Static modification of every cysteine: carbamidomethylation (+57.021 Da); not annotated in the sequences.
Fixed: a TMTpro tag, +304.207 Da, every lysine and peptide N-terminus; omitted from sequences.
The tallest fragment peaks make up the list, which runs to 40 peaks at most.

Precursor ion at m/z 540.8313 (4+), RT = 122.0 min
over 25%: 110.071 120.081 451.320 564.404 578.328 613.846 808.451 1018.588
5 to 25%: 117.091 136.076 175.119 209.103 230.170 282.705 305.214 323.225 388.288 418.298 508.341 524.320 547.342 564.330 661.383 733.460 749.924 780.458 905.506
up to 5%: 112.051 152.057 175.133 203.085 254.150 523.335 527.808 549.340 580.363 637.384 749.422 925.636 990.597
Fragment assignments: y1 = 451.320, y2 = 564.404, y2++ = 282.705, b1 = 418.298, b2 = 547.342, b3 = 661.383, b4 = 808.451, b5 = 905.506, b6 = 1018.588, b7++ = 578.328, b8++ = 613.846, b11++ = 749.422, a4 = 780.458, a6 = 990.597, int(HA) = 209.103, imm H = 110.071, imm F = 120.081, intact tag = 305.214, b11++ iso1 = 749.924
Likeliest peptide: LENFPIHAITGVLK
Reliability: 99%
Modified residues: only the fixed ones
Theoretical neutral mass: 2159.2964 Da
Mass error: -0.1 ppm
Explained intensity: 77%
Backbone bonds with an ion: 11 of 13
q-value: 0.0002
From protein: Unconventional myosin-IXb (MYO9B, Q13459)
Taxon: Homo sapiens
Precursor neutral mass: 2159.296 Da
Stretches of unproven order: I9-G11

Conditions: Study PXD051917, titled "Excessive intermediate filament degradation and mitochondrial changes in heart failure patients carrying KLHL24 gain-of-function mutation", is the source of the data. The sample is from Homo sapiens. Proteolysis was carried out with trypsin. Spectra from Orbitrap Exploris 480, fragmentation method HCD.